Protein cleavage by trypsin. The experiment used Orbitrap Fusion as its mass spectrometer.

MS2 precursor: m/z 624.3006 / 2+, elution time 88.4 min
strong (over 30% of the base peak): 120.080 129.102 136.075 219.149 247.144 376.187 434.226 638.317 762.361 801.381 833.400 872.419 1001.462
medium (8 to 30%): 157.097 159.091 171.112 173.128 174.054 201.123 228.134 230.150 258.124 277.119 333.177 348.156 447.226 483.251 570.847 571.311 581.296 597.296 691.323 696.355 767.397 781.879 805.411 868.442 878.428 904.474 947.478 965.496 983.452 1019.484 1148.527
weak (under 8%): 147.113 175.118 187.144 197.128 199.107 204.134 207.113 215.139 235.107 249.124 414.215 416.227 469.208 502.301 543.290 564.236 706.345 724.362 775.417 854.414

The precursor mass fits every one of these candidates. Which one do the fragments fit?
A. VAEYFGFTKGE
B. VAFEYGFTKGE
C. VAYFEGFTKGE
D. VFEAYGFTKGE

Which one? D, VFEAYGFTKGE.

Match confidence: very high, 99%
Peak labels:
a2	219.149
b2	247.144
y6	638.317
F immonium	120.080
y9	1001.462
y7	801.381
y8	872.419
y4	434.226
b3	376.187
Y immonium	136.075
y3	333.177
internal TK	230.150
y5	581.296
internal FEA	348.156
b4	447.226
internal FE	277.119
y9-H2O	983.452
y10	1148.527
internal FT	249.124
internal YGFT	469.208
internal AY-CO	207.113
y8-H2O	854.414
internal AY	235.107
Probable co-eluting peptide: IKDYVDAVPTAVYTEGK, 3+, precursor 623.66. Ions: y1 147.113, y2 204.134, y6 696.355, y7 767.397, b7 805.411, y8 868.442, y9 965.496